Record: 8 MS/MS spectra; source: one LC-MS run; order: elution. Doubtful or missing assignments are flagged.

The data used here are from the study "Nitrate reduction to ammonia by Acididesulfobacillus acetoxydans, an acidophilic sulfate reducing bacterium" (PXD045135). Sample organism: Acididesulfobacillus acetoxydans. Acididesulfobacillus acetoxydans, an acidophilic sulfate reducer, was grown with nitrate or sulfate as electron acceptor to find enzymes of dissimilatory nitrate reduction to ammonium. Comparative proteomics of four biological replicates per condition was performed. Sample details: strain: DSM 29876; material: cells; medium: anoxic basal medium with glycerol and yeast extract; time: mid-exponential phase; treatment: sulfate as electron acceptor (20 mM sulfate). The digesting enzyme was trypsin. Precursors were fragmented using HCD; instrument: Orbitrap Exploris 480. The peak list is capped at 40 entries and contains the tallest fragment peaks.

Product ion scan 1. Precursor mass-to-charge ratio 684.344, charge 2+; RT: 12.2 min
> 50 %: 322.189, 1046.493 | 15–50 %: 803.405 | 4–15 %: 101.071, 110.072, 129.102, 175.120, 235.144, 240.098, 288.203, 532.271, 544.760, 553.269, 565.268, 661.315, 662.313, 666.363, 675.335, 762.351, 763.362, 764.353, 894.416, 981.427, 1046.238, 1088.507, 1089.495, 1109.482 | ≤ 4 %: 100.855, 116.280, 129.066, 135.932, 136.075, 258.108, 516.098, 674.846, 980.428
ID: YVPTRADQDFR
Reliability: highly likely, 90%
Other possibilities: none
Monoisotopic mass: 1366.6630 Da | From protein: Aminotransferase (DEACI_1965, A0A8S0VXT4) | Residues: 139-149 | Organism: Acididesulfobacillus acetoxydans
Ions assigned: 101.071 Imm-Q | 136.075 Imm-Y | 175.120 y1+ | 235.144 a2+ | 322.189 y2+ | 544.760 y9-NH3++ | 553.269 y9++ | 565.268 y4+ | 675.335 parent-H2O++ | 803.405 b7+ | 1046.493 b9+ | 1088.507 y9-NH3+

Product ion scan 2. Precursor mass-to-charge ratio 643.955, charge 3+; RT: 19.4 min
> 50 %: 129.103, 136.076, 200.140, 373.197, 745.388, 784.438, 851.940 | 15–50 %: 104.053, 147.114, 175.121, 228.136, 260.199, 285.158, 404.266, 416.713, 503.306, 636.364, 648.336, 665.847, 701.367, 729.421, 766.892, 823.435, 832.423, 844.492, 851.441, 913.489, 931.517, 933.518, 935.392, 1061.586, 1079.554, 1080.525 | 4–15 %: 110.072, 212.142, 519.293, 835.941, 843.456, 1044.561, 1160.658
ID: MEWHYTSYSPEDTRK
Reliability: highly likely, 90%
Other possibilities: none
Monoisotopic mass: 1928.8363 Da | From protein: tRNA threonylcarbamoyladenosine biosynthesis protein TsaE (DEACI_0622, A0A8S0Y2E8) | Residues: 1-15 | Organism: Acididesulfobacillus acetoxydans
Ions assigned: 104.053 Imm-M | 110.072 Imm-H | 129.103 y1-H2O+ | 136.076 Imm-Y | 147.114 y1+ | 373.197 y6++ | 404.266 y3+ | 416.713 y7++ | 519.293 y4+ | 648.336 y5+ | 745.388 y6+ | 832.423 y7+

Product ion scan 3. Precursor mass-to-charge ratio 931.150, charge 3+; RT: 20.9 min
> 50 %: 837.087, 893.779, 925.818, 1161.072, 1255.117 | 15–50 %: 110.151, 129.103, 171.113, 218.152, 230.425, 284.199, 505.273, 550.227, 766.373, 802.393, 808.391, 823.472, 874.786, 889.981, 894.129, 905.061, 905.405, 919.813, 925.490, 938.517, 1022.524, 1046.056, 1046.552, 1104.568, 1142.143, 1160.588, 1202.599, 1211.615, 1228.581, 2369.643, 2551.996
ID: LGLSTNDSQVKQQEAGLKQNFGTEAK
Reliability: highly likely, 90%
Other possibilities: none
Monoisotopic mass: 2790.4148 Da
Ions assigned: 129.103 y1-H2O+ | 171.113 b2+ | 218.152 y2+ | 284.199 b3+ | 505.273 y5+ | 766.373 y7+ | 925.490 parent-NH3+++ | 925.818 parent-NH3+++ isotope | 938.517 y17++ | 1022.524 y9+ | 1046.056 y19++ | 1160.588 y21++ | 1202.599 y22-NH3++

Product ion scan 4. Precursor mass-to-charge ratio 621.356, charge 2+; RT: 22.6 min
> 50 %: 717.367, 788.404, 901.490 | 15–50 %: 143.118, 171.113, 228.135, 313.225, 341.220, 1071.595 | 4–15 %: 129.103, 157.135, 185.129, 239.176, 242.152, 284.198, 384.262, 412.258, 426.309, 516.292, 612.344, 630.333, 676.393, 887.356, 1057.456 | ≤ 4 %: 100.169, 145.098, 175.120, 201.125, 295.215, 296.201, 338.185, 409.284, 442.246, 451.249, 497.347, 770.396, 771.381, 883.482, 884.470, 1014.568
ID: GIGILASNGGNIR
Reliability: almost certain, 99%
Other possibilities: none
Monoisotopic mass: 1240.6888 Da | From protein: 1,3-propanediol dehydrogenase (DEACI_0773, A0A8S0VVU0) | Residues: 110-122 | Organism: Acididesulfobacillus acetoxydans
Ions assigned: 143.118 a2+ | 157.135 internal LA-CO | 171.113 b2+ | 175.120 y1+ | 185.129 internal LA | 228.135 b3+ | 284.198 internal IGI | 313.225 a4+ | 341.220 b4+ | 442.246 y4-NH3+ | 451.249 y9++ | 516.292 y5+ | 612.344 parent-H2O++ | 630.333 y6+ | 717.367 y7+ | 770.396 y8-H2O+ | 771.381 y8-NH3+ | 788.404 y8+ | 883.482 y9-H2O+ | 884.470 y9-NH3+ | 901.490 y9+ | 1014.568 y10+ | 1071.595 y11+

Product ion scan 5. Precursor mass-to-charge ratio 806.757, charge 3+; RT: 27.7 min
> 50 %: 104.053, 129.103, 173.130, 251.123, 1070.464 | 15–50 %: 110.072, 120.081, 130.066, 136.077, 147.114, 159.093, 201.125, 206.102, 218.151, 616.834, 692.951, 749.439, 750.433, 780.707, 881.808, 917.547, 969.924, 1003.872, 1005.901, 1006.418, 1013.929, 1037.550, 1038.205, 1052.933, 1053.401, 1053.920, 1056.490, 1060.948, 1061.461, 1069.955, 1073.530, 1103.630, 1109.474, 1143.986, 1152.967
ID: LSGIQHLPAWELDQQQNIEAK
Reliability: highly likely, 90%
Other possibilities: none
Monoisotopic mass: 2417.2339 Da | From protein: S-adenosyl-L-methionine-dependent methyltransferase (DEACI_2811, A0A8S0X6D3) | Residues: 172-192 | Organism: Acididesulfobacillus acetoxydans
Ions assigned: 110.072 Imm-H | 129.103 y1-H2O+ | 147.114 y1+ | 159.093 Imm-W | 173.130 a2+ | 201.125 b2+ | 218.151 y2+ | 616.834 b11++ | 749.439 b7+ | 1056.490 y9-NH3+ | 1073.530 y9+

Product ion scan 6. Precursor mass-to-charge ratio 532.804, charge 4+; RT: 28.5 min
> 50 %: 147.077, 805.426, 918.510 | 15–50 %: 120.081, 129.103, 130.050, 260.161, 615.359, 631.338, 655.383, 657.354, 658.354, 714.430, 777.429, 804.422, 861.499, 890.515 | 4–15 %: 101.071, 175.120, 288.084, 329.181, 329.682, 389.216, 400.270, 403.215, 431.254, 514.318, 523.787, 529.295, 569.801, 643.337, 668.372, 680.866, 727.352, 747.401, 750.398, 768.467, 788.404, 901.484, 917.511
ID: LGDKIQLVGDDLFVTNPKR
Reliability: almost certain, 99%
Other possibilities: none
Monoisotopic mass: 2127.1688 Da | From protein: Enolase (eno, A0A8S0W6A8) | Residues: 303-321 | Organism: Acididesulfobacillus acetoxydans
Ions assigned: 101.071 Imm-Q | 120.081 Imm-F | 175.120 y1+ | 288.084 internal GDD | 400.270 y3+ | 431.254 y7++ | 514.318 y4+ | 615.359 y5+ | 631.338 y11++ | 655.383 b6+ | 680.866 y12++ | 714.430 y6+ | 768.467 b7+ | 861.499 y7+
Probable co-eluting peptide: QRLMQFLQ (2+), giving 147.077 y1+ | 260.161 y2+ | 529.295 b4+ | 657.354 b5+ | 804.422 b6+ | 917.511 b7+

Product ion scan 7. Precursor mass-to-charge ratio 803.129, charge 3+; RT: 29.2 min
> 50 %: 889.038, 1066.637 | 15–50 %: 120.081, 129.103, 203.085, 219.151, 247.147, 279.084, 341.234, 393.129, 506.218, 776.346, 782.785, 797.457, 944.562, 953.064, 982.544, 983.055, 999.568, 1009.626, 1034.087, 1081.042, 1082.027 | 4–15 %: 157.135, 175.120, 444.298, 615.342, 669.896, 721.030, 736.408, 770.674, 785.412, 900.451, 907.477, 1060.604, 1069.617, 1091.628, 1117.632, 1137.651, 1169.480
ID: AIRPLVQAFGERPQALSEVGLR
Reliability: about even, 60%
Other possibilities: none
Ions assigned: 120.081 Imm-F | 157.135 a2+ | 175.120 y1+ | 341.234 b3+ | 444.298 y4+ | 669.896 b12++ | 797.457 parent-NH3+++ | 982.544 b18++ | 1034.087 y19++ | 1060.604 b20++ | 1069.617 y10+

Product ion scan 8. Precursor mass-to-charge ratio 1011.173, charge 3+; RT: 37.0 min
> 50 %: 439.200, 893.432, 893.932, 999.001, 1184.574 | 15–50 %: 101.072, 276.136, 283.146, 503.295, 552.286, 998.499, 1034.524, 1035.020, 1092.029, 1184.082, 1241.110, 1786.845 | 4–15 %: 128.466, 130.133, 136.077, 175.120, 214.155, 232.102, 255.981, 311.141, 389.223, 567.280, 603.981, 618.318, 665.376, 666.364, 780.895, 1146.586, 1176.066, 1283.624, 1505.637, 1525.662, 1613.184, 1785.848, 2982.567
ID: YFQILGQDAPIPEGGYHGEDLLDTVQR
Reliability: highly likely, 90%
Other possibilities: none
Monoisotopic mass: 3030.4723 Da | From protein: Arginine--tRNA ligase (argS, A0A8S0W6D8) | Residues: 190-216 | Organism: Acididesulfobacillus acetoxydans
Ions assigned: 101.072 Imm-Q | 136.077 Imm-Y | 175.120 y1+ | 283.146 a2+ | 311.141 b2+ | 389.223 internal FQI | 439.200 b3+ | 503.295 y4+ | 552.286 b4+ | 618.318 y5+ | 665.376 b5+ | 893.432 y16++ | 893.932 y16++ isotope | 998.499 y18++ | 999.001 y18++ isotope | 1184.082 y22++ | 1785.848 y16+ | 1786.845 y16+ isotope